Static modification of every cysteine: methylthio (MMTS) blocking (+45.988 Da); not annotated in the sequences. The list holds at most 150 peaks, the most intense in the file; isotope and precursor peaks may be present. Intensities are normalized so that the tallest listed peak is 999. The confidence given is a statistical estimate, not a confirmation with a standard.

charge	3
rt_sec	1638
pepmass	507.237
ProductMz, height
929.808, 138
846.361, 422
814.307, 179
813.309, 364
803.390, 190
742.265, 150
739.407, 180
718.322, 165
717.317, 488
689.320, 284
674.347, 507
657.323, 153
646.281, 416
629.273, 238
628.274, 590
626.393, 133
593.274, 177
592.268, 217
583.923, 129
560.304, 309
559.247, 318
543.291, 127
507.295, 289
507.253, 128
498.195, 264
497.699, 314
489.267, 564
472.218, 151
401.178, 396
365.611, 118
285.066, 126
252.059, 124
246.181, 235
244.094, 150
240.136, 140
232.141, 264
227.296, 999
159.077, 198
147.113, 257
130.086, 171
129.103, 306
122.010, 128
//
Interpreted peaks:
- 129.103: y1-H2O
- 130.086: y1-NH3
- 147.113: y1
- 159.077: int. AS
- 244.094: int. EN
- 246.181: y2
- 401.178: b3
- 472.218: b4
- 489.267: y5
- 559.247: b5
- 560.304: y6
- 628.274: b6-H2O
- 629.273: b6-H2O M+1
- 646.281: b6
- 657.323: y7-NH3
- 674.347: y7
- 689.320: a7
- 717.317: b7
- 718.322: b7 M+1
- 803.390: y8
- 846.361: b8
Rank 1: RQ[+0.9840]DASSAENAGGEVK
Confidence: 0.98
Modified residues: deamidation on Q2
Formula: C59H98N20O27
Calculated monoisotopic mass: 1518.6910 Da
Explained intensity: 58%
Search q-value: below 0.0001
Residues whose order the peaks leave open: R1-D3, G11-E13

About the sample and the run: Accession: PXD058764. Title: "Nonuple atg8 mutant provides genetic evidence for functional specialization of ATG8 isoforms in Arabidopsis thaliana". The sample derives from Arabidopsis thaliana. Sample conditions: strain: Col-0; material: seedlings, 7-day-old; extract: streptavidin pull-down of biotinylated proteins, on-bead trypsin digest. Proteolytic enzyme: trypsin. Precursors were fragmented using HCD; instrument: Orbitrap Exploris 480.